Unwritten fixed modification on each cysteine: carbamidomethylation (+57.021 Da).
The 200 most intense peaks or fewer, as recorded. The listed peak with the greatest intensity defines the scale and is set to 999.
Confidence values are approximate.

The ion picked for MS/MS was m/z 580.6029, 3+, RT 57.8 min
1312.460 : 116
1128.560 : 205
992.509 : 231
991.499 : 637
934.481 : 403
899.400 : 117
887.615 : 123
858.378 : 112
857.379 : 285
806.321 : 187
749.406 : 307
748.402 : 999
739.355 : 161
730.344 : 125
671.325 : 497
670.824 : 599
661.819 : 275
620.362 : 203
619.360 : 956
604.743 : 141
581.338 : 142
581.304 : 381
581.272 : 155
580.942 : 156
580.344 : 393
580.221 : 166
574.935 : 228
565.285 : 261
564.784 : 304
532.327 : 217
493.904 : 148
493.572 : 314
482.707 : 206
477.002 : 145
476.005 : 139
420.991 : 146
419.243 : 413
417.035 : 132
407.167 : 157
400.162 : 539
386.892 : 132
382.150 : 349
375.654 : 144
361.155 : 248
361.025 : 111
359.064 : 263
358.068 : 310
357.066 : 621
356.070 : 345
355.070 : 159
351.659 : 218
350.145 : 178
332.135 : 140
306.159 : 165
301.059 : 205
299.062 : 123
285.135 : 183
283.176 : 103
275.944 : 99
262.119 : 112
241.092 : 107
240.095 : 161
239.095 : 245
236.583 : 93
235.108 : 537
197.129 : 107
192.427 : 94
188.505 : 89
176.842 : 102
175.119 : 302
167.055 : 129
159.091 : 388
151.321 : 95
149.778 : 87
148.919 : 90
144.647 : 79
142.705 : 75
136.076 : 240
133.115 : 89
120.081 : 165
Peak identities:
| m/z | ion |
|---|---|
| 748.40 | y6 |
| 619.36 | y5 |
| 991.50 | y8 |
| 670.82 | y11^2 |
| 400.16 | b3 |
| 235.11 | a2 |
| 671.33 | y11^2+i |
| 419.24 | y3 |
| 934.48 | y7 |
| 159.09 | Imm-W |
| 382.15 | b3-H2O |
| 749.41 | y6+i |
| 564.78 | y9^2 |
| 175.12 | y1 |
| 661.82 | y11-H2O^2 |
| 565.29 | y9^2+i |
| 992.51 | y8+i |
| 532.33 | y4 |
| 1128.56 | y9 |
| 620.36 | y5+i |
| 806.32 | b7 |
| 285.14 | internal FH |
| 350.15 | internal HPD |
| 306.16 | y2 |
| 120.08 | Imm-F |
| 739.36 | y12^2 |
| 407.17 | internal PDHG |
| 604.74 | b10^2 |
| 730.34 | y12-H2O^2 |
Possible peptides: {"DFHPDHGWESLLMR": "99%"}
Precursor error: -1.0 ppm
Explained intensity: 53%
Bonds covered: 11 of 13
From protein: Isocitrate dehydrogenase kinase/phosphatase (aceK, Q8X607)
Residues: 142-155
Organism: Escherichia coli
Neutral mass: 1738.787 Da

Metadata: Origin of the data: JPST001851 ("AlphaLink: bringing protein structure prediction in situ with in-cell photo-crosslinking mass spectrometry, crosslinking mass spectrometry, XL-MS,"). The sample was taken from Escherichia coli. Sample details: run type: fraction series; strain: K12; material: cells; treatment: photo-leucine labelling and in-cell UV crosslinking; dose: 0.75 mM photo-leucine; time: 22 h growth; medium: M9 minimal medium with 0.2% glucose; extract: membrane fraction, crosslinked peptides enriched by SCX and SEC; fraction: SCX20_SEC10. The peptides come from proteins digested with trypsin. The spectra were recorded on Orbitrap Fusion Lumos.